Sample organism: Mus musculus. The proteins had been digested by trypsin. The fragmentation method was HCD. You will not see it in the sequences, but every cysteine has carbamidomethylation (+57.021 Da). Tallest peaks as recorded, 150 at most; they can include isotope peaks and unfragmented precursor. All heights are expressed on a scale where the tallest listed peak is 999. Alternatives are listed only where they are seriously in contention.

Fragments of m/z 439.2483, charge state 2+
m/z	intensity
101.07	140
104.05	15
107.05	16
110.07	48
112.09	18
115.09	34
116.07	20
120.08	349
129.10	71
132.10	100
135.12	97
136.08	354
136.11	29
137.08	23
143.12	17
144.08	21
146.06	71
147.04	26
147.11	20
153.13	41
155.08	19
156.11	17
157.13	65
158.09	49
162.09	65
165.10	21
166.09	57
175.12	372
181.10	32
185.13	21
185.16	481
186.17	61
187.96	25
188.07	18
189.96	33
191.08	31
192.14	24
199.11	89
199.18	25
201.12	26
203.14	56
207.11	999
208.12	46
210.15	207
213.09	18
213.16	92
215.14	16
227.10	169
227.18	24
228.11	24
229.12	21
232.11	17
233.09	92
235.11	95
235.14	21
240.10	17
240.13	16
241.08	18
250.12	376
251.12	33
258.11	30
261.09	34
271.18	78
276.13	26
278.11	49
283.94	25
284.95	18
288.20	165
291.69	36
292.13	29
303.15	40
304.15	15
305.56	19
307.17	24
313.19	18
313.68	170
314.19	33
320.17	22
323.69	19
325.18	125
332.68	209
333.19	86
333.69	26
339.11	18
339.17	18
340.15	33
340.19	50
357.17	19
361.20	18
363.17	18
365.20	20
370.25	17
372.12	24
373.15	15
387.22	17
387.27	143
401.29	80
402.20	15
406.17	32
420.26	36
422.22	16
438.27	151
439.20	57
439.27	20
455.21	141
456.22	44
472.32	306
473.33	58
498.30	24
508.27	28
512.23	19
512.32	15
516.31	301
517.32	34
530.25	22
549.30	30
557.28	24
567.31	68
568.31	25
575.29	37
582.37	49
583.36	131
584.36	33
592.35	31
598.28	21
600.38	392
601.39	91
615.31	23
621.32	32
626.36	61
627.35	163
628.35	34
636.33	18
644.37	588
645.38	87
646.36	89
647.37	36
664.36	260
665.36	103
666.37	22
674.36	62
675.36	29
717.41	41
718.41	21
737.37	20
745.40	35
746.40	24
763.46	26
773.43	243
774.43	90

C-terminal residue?
The residue is arginine (R).

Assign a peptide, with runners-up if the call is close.
NYQALLR
P(correct): 99%

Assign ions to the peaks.
101.07	immonium Q
112.09	immonium R-NH3
136.08	immonium Y
137.08	immonium Y 13C
158.09	y1-NH3
175.12	y1
250.12	a2
251.12	a2 13C
261.09	b2-NH3
271.18	y2-NH3
278.11	b2
288.20	y2
313.19	int(QAL)
363.17	int(YQA)
401.29	y3
406.17	b3
472.32	y4
473.33	y4 13C
583.36	y5-NH3
584.36	y5-NH3 13C
600.38	y5
601.39	y5 13C

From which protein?
Collagen alpha-1(VI) chain (Col6a1, Q04857), residues 1005 to 1011.

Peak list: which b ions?
b2 and b3.

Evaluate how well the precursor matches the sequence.
The theoretical value, m/z 439.2482, yields a relative error of +0.3 ppm.

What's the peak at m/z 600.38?
The peak at m/z 600.38 is y5: the last 5 residues (QALLR), charge 1+.